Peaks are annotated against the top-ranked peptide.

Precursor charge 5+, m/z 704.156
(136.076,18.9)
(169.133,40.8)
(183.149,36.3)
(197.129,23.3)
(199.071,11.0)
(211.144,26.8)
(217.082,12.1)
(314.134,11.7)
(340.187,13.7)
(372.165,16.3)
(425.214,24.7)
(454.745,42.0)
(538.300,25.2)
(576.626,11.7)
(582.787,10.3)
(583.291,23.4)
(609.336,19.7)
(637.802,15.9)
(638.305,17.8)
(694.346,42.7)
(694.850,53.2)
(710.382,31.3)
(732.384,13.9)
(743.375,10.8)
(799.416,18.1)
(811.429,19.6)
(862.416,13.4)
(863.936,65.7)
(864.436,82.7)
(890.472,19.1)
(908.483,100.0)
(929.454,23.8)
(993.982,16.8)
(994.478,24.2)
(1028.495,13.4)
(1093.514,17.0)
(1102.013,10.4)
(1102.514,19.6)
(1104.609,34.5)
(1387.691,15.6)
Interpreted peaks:
425.214: y3
538.300: y4
609.336: y5
710.382: y6
811.429: y7
908.483: y8
454.745: y8^2
1104.609: y10
372.165: b3
637.802: b10^2
1387.691: b11
694.346: b11^2
799.416: b13^2
863.936: b14^2
929.454: b15^2
993.982: b16^2
1102.013: b18^2
890.472: y8-18
1028.495: b17-18^2
1093.514: b18-17^2
169.133: PV-28 internal
183.149: LP-28 internal
197.129: PV internal
199.071: ES-18 internal
211.144: LP internal
217.082: ES internal
314.134: SEP internal
340.187: ELP internal
136.076: Y immonium
638.305: b10^2 isotope
694.850: b11^2 isotope
864.436: b14^2 isotope
994.478: b16^2 isotope
1102.514: b18^2 isotope
Proposed peptides:
  YAHLHTERHELPLEMESEPLPVPTTAIYSR	0.99
PTMs: none
Calculated mass: 3515.7507 Da
Explained intensity: 92%
Cleavages seen: 15 of 29
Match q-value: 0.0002
Residues the ladder does not order: Y1-H3, L4-E10, P12-L13, S17-E18, P19-L20, P21-V22, Y28-R30

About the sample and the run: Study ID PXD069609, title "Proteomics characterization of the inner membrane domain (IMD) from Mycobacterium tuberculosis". Sampled organism(s): Mycobacterium tuberculosis TBR27. Sample details: material: inner membrane domain fraction; medium: Middlebrook 7H9 with OADC. Peptides were generated by digestion with trypsin. Mass spectrometer used: Q Exactive.